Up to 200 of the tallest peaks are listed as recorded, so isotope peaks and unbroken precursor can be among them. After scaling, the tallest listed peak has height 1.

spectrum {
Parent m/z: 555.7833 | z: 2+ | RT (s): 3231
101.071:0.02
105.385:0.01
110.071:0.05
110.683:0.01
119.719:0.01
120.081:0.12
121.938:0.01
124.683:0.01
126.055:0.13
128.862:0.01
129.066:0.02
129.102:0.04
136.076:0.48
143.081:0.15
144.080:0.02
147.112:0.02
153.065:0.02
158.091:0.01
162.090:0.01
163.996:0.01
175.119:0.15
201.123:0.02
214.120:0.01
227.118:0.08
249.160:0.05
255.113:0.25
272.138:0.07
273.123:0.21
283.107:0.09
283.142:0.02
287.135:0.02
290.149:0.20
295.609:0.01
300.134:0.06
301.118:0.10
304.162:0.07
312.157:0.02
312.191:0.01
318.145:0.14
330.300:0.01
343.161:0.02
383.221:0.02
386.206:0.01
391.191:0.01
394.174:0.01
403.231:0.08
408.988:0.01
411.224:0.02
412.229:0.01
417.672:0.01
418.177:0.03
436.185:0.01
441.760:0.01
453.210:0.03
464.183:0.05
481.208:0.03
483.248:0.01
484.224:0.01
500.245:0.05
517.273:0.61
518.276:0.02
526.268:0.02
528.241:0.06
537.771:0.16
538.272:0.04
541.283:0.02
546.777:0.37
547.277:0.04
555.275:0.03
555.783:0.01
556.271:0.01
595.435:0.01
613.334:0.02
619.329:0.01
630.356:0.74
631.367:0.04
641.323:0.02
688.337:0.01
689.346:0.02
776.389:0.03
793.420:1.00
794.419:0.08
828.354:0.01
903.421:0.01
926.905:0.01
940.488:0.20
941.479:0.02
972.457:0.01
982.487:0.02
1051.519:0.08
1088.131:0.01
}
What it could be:
#1 [+42.0106]-QFYINVER (99%)
Modified residues: acetylation on the N-terminus
Molecular formula: C51H75N13O15
Precursor error: +1.3 ppm
Share of listed intensity explained: 71%
Order not shown by the fragments: none
What each peak is:
m/z 175.119: y(1) +R
m/z 304.162: y(2) +E
m/z 403.231: y(3) +V
m/z 517.273: y(4) +N
m/z 630.356: y(5) +I
m/z 793.420: y(6) +Y
m/z 940.488: y(7) +F
m/z 318.145: b(2) +[+42.0106]-QF
m/z 481.208: b(3) +Y
m/z 158.091: y(1)-17
m/z 287.135: y(2)-17
m/z 386.206: y(3)-17
m/z 500.245: y(4)-17
m/z 613.334: y(5)-17
m/z 776.389: y(6)-17
m/z 300.134: b(2)-18
m/z 301.118: b(2)-17
m/z 464.183: b(3)-17
m/z 143.081: a(1)
m/z 290.149: a(2)
m/z 453.210: a(3)
m/z 546.777: precursor-18^2
m/z 555.783: precursor^2
m/z 214.120: NV internal
m/z 343.161: NVE internal
m/z 101.071: imm. Q
m/z 120.081: imm. F
m/z 136.076: imm. Y
m/z 518.276: y(4)+i
m/z 547.277: precursor-18^2+i
m/z 794.419: y(6)+i

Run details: This sample is of Homo sapiens origin. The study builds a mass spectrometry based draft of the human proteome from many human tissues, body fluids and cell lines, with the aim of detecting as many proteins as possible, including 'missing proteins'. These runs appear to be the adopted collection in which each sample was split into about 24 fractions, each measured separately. The sample was digested using trypsin. Tandem mass spectra were obtained by HCD.